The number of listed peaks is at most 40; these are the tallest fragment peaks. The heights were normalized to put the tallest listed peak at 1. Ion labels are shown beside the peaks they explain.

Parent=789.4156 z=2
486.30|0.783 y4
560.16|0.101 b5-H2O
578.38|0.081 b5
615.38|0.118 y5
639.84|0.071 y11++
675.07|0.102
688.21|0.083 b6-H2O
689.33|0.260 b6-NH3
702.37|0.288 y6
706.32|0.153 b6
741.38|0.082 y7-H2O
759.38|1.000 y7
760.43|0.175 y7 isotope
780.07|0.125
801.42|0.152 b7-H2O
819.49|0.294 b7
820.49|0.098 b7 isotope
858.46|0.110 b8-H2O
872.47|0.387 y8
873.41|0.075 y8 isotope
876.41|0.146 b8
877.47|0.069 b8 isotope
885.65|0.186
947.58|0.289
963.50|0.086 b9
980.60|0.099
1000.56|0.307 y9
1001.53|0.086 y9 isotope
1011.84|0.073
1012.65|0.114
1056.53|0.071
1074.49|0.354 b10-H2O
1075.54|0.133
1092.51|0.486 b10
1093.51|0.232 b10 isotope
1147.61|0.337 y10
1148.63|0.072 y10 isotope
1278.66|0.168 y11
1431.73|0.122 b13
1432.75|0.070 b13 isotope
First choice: SIVMFQIGSEPLEK
Confidence in the match: firm
Precursor error: -0.3 ppm; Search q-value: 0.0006; Protein match: M18 family aminopeptidase (SAMN02745229_02352, A0A1M5ZKM1); Taxon: Butyrivibrio fibrisolvens; Measured neutral mass: 1576.817 Da; Order not shown by the fragments: S1-V3, P11-E13

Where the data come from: Sample conditions: medium: YCFA medium. Protein cleavage by trypsin. Fragmentation = CID. Low-resolution MS/MS; allow 0.5 m/z on fragment masses.